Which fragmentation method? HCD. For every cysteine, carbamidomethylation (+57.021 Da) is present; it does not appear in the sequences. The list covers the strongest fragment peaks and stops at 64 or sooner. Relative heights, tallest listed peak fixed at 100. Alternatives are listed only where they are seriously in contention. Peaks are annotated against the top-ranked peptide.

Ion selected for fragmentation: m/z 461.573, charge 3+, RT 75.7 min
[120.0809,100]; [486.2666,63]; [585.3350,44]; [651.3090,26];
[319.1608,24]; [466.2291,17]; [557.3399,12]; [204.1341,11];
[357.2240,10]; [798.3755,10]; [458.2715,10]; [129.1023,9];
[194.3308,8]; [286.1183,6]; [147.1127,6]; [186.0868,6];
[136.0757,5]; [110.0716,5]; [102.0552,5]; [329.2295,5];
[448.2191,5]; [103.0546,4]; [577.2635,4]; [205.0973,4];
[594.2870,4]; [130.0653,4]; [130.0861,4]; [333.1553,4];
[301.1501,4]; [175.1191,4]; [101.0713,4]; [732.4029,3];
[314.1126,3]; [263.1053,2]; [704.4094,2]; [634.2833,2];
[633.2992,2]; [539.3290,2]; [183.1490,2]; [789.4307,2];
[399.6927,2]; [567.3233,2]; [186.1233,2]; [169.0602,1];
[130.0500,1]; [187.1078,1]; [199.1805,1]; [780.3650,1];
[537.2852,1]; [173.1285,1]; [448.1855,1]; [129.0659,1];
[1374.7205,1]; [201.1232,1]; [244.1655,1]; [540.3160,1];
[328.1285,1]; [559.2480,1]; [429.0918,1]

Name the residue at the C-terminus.
Lysine [K].

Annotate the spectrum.
- imm. F, 120.0809
- b4, 486.2666
- b5, 585.3350
- y6, 651.3090
- y3, 319.1608
- y4, 466.2291
- a5, 557.3399
- y2, 204.1341
- b3, 357.2240
- y7, 798.3755
- a4, 458.2715
- y1-H2O, 129.1023
- y1, 147.1127
- internal GQ, 186.0868
- imm. E, 102.0552
- a3, 329.2295
- y4-H2O, 448.2191
- y5-NH3, 577.2635
- internal FG, 205.0973
- y5, 594.2870
- y1-NH3, 130.0861
- internal FGQ, 333.1553
- y3-H2O, 301.1501
- imm. Q, 101.0713
- b6, 732.4029
- a6, 704.4094
- y6-NH3, 634.2833
- b7, 789.4307
- y7++, 399.6927
- b5-H2O, 567.3233
- y2-H2O, 186.1233
- y2-NH3, 187.1078
- internal SI-CO, 173.1285
- internal GQFN[Deamidated], 448.1855
- internal SI, 201.1232

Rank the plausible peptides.
RSIEVFGQFN[Deamidated]GK, high